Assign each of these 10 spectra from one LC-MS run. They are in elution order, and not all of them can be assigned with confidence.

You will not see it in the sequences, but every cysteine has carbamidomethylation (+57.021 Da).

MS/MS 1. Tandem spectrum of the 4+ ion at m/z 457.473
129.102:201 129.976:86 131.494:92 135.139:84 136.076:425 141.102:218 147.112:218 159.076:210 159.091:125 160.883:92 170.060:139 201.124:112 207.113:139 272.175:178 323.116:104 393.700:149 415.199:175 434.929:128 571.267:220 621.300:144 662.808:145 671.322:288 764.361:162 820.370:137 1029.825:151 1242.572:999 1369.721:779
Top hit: LWDAVTANHDKDDQAK
Reliability: 90%
Ions assigned: y1-18 (129.102) | y1 (147.112) | immonium W (159.091) | y2-17 (201.124) | a2 (272.175) | b3 (415.199) | y10(2+) (571.267) | y12-17(2+) (662.808) | y12(2+) (671.322) | y14(2+) (764.361) | y11 (1242.572)

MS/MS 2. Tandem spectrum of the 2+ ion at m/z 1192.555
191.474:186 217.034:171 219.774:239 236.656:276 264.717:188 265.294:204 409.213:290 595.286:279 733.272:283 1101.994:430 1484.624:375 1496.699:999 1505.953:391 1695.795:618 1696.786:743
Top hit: LMDDTIAQAQTSGEAEKWFDK
Reliability: 60%
Other contenders: something else [40%]
Ions assigned: y3 (409.213) | y4 (595.286) | y13 (1496.699) | y15 (1695.795) | y15 13C (1696.786)

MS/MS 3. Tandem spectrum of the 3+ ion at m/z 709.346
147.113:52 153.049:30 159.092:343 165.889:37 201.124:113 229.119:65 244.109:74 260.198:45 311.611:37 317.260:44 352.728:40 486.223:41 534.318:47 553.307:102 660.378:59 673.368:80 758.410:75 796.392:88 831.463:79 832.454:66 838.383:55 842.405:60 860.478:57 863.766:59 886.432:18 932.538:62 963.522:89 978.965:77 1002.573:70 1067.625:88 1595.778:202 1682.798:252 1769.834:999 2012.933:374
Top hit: LGWSSGDQEIFTREEMIK
Reliability: 90%
Ions assigned: y1 (147.113) | immonium W (159.092) | internal GW (244.109) | y2 (260.198) | internal DQEI (486.223) | y13 (1595.778) | y14 (1682.798) | y15 (1769.834) | y17 (2012.933)

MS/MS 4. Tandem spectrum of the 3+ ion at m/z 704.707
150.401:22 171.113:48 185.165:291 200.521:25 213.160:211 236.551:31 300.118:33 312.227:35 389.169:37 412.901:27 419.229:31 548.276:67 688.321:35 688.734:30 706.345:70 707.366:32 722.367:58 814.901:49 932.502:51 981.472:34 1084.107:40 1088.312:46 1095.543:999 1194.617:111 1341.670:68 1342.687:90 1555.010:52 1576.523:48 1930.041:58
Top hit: LVVATDTAFVPFEFKQGDK
Reliability: 90%
Ions assigned: internal VA (171.113) | a2 (185.165) | b2 (213.160) | b3 (312.227) | internal ATDT (389.169) | internal TAFV (419.229) | y9(2+) (548.276) | y14(2+) (814.901) | y8-17 (981.472) | y9 (1095.543) | y10 (1194.617) | y11 (1341.670)

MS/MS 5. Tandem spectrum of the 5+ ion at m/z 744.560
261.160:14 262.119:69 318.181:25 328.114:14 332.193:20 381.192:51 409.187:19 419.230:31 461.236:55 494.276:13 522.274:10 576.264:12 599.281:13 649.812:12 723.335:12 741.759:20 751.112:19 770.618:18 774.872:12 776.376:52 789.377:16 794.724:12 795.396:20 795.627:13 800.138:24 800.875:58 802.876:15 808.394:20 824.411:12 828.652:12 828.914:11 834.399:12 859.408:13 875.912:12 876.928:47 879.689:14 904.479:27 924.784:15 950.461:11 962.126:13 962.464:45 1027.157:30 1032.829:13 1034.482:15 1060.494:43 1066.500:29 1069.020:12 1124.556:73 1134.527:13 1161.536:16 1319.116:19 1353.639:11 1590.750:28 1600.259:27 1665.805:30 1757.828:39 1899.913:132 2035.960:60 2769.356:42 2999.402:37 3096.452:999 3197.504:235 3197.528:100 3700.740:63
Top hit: GFGFITPDDGSKDVFVHFSAIQNDGYKSLDEGQK
Reliability: 99%
Ions assigned: internal FI (261.160) | b3 (262.119) | internal GFI (318.181) | internal PDD (328.114) | y3 (332.193) | a4 (381.192) | b4 (409.187) | internal GFIT (419.230) | y4 (461.236) | a5 (494.276) | b5 (522.274) | y5 (576.264) | y7 (776.376) | b22(3+) (789.377) | y21(3+) (794.724) | y15-18(2+) (824.411) | y16(2+) (876.928) | y8 (904.479) | y17(2+) (950.461) | y26(3+) (962.126) | y28(3+) (1032.829) | y29(3+) (1066.500) | y10 (1124.556) | y12 (1353.639) | y29-17(2+) (1590.750) | y15 (1665.805) | y32(2+) (1757.828) | y17 (1899.913) | b19-18 (2035.960) | y25 (2769.356) | y27 (2999.402) | y28 (3096.452) | y29 (3197.504)

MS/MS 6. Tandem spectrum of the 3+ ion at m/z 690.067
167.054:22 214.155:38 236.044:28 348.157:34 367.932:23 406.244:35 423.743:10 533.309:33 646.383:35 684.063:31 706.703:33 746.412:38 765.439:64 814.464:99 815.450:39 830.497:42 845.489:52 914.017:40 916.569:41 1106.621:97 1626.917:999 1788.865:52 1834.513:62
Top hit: QLSLPPQVVFEAILTREK
Reliability: 90%
Ions assigned: a2 (214.155) | internal FEA (348.157) | y4 (533.309) | y5 (646.383) | p-18(3+) (684.063) | b7-18 (746.412) | y13(2+) (765.439) | y7 (830.497) | b8-18 (845.489) | y16(2+) (914.017) | y9 (1106.621) | y14 (1626.917)

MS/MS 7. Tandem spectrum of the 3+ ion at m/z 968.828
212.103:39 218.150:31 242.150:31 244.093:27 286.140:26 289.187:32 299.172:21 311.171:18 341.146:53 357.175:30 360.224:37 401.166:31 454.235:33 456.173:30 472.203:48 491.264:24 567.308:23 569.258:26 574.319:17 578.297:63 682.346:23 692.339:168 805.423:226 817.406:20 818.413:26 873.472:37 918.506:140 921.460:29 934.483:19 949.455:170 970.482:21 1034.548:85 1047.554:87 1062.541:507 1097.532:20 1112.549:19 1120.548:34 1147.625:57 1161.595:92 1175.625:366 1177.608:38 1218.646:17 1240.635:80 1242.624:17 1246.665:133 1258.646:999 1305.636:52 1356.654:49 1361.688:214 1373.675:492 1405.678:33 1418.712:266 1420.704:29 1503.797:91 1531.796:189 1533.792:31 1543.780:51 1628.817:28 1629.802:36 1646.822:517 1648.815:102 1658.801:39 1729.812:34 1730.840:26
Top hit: LQQYREMLIADGIDPNELLNSMAAAK
Reliability: 99%
Ions assigned: internal PN (212.103) | y2 (218.150) | b2 (242.150) | internal NE (244.093) | internal DGI (286.140) | y3 (289.187) | internal PNE (341.146) | internal NEL (357.175) | y4 (360.224) | internal DGID (401.166) | internal DPNE (456.173) | y5 (491.264) | y6 (578.297) | y7 (692.339) | y8 (805.423) | b6 (818.413) | y9 (918.506) | a7 (921.460) | b7 (949.455) | a8 (1034.548) | y10 (1047.554) | b8 (1062.541) | a9 (1147.625) | y11 (1161.595) | b9 (1175.625) | y12-18 (1240.635) | b10 (1246.665) | y12 (1258.646) | y13-17 (1356.654) | b11 (1361.688) | y13 (1373.675) | b12 (1418.712) | a13 (1503.797) | b13 (1531.796) | y15 (1543.780) | b14-18 (1628.817) | b14-17 (1629.802) | b14 (1646.822) | y16 (1658.801)

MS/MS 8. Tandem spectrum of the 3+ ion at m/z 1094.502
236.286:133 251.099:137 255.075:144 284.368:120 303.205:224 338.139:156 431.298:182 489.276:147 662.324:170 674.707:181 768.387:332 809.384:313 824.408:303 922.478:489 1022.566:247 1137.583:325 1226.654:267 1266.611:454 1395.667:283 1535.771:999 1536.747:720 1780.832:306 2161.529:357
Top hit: TSGCSGMAYVLEFVDEPTAEDTVFEDKGVK
Reliability: 60%
Other contenders: something else [40%]
Ions assigned: y3 (303.205) | y4 (431.298) | internal VLEF (489.276) | y14(2+) (768.387) | y15-17(2+) (824.408) | y9 (1022.566) | y10 (1137.583) | y11 (1266.611) | y14 (1535.771)

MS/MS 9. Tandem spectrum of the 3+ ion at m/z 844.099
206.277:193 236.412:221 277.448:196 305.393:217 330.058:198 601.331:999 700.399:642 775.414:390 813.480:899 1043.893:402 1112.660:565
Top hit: ITRMDVWNDSAEWILVPEISR
Reliability: 60%
Other contenders: something else [40%]
Ions assigned: y5 (601.331) | y6 (700.399) | y7 (813.480) | y9 (1112.660)

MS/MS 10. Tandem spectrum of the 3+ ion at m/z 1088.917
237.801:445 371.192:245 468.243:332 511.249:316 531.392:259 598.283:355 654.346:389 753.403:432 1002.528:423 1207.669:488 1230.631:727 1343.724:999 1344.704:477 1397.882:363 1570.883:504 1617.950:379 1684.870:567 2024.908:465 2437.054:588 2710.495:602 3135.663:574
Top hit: DIAASASVPESQLVVINNIIDINELETQLR
Reliability: 60%
Other contenders: something else [40%]
Ions assigned: b4 (371.192) | b6-18 (511.249) | b7-18 (598.283) | internal PESQLV (654.346) | y8 (1002.528) | y10 (1230.631) | y11 (1343.724) | y14 (1684.870)

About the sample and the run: This one is from Salmonella enterica subsp. enterica serovar Typhimurium str. 14028S. Protease for the digest: trypsin. The spectra were recorded on Q Exactive.